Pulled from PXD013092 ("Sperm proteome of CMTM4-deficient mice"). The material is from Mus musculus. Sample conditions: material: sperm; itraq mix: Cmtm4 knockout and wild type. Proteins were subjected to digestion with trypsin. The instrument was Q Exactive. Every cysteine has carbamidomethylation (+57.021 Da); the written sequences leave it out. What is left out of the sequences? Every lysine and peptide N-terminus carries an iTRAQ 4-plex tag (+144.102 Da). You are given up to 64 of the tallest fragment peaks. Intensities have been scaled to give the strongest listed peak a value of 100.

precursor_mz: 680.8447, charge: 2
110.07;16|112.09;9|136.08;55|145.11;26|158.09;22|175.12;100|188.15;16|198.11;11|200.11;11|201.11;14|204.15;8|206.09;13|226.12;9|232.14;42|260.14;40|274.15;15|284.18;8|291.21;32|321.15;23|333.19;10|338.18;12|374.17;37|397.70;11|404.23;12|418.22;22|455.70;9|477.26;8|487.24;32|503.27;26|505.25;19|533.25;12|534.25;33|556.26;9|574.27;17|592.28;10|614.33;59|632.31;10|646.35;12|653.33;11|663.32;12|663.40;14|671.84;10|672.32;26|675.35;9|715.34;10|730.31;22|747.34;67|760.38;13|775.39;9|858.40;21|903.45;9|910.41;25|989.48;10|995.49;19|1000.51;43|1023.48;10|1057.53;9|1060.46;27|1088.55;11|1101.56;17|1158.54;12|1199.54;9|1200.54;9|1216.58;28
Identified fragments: 175.12 (y1), 404.23 (y3), 646.35 (y5), 775.39 (y6), 903.45 (y7), 1000.51 (y8), 1101.56 (y9), 260.14 (b1), 715.34 (b5), 158.09 (y1-NH3), 232.14 (a1), 333.19 (a2), 671.84 (p-H2O 2+), 112.09 (imm R-NH3), 145.11 (whole tag)
Peptide matches:
- DTPQELEQTR [99%]
Mods: only the fixed ones
Calculated mass: 1359.6752 Da
Precursor error: -0.3 ppm
Bonds covered: 7 of 9
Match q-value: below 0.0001
From protein: Cullin-2 (Cul2, Q9D4H8)
Location: 660-669
Taxon: Mus musculus
Measured neutral mass: 1359.675 Da
Residues whose order the peaks leave open: L6-E7, Q8-T9